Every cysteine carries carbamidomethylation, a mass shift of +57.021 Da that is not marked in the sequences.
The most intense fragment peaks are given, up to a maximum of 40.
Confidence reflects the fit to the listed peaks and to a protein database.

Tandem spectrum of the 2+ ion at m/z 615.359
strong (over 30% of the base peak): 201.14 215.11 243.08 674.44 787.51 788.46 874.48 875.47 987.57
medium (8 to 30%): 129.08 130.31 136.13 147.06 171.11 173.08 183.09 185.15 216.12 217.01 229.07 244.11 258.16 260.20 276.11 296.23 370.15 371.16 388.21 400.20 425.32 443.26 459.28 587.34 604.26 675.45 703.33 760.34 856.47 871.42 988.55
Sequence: LEISLSQAQLK, firm, 99%
Modified residues: none | Monoisotopic mass: 1228.7027 Da | Backbone bonds with an ion: 9 of 10 | Source protein: Methyltransferase type 11 (Tery_1479, Q115Q6) | Location: 1007-1017
Peak assignments:
147.06,y1
260.20,y2
388.21,y3
459.28,y4
587.34,y5
674.44,y6
787.51,y7
874.48,y8
987.57,y9
243.08,b2
443.26,b4
129.08,y1-H2O
370.15,y3-H2O
371.16,y3-NH3
856.47,y8-H2O
425.32,b4-H2O
215.11,a2
675.45,y6 13C
875.47,y8 13C
988.55,y9 13C

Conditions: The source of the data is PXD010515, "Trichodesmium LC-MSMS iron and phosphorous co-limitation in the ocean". The specimen is from Trichodesmium erythraeum IMS101. Conditions of this sample: strain: IMS101. Proteins were digested with trypsin. The data come from Orbitrap Fusion. Expect fragment mass errors of up to 0.5 m/z.